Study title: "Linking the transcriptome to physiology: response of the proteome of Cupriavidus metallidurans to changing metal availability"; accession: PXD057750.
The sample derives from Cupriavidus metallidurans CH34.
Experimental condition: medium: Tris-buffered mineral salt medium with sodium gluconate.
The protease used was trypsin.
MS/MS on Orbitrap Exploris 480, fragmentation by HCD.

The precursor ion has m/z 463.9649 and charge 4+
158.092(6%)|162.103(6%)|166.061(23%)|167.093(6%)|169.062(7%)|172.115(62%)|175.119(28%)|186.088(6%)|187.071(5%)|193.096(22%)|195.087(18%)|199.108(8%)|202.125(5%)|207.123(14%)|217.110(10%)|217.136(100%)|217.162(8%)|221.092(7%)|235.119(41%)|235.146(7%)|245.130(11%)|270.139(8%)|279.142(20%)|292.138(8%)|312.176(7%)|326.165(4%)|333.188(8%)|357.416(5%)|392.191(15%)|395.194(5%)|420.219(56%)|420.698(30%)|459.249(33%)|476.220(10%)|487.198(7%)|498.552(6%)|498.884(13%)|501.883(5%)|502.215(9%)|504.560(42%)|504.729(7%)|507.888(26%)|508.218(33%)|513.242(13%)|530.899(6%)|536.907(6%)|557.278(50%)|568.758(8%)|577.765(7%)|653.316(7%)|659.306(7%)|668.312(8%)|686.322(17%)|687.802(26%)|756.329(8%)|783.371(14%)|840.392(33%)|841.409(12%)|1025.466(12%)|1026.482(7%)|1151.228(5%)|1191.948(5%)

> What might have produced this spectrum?
MLPHGYEGQGPEHSSAR (prob. 0.99)

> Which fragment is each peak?
175.119 [y1] | 333.188 [y3] | 420.219 [y4] | 557.278 [y5] | 279.142 [y5^2+] | 686.322 [y6] | 783.371 [y7] | 392.191 [y7^2+] | 840.392 [y8] | 420.698 [y8^2+] | 1025.466 [y10] | 513.242 [y10^2+] | 577.765 [y11^2+] | 687.802 [y13^2+] | 756.329 [y14^2+] | 504.560 [y14^3+] | 536.907 [y15^3+] | 245.130 [b2] | 158.092 [y1-NH3] | 270.139 [y5-H2O^2+] | 668.312 [y6-H2O] | 476.220 [y9-NH3^2+] | 504.729 [y10-NH3^2+] | 568.758 [y11-H2O^2+] | 217.136 [a2] | 167.093 [int. HG-CO] | 169.062 [int. EG-H2O] | 186.088 [int. GQ] | 187.071 [int. EG] | 193.096 [int. GY-CO] | 195.087 [int. HG] | 207.123 [int. PH-CO] | 221.092 [int. GY] | 235.119 [int. PH] | 292.138 [int. PHG]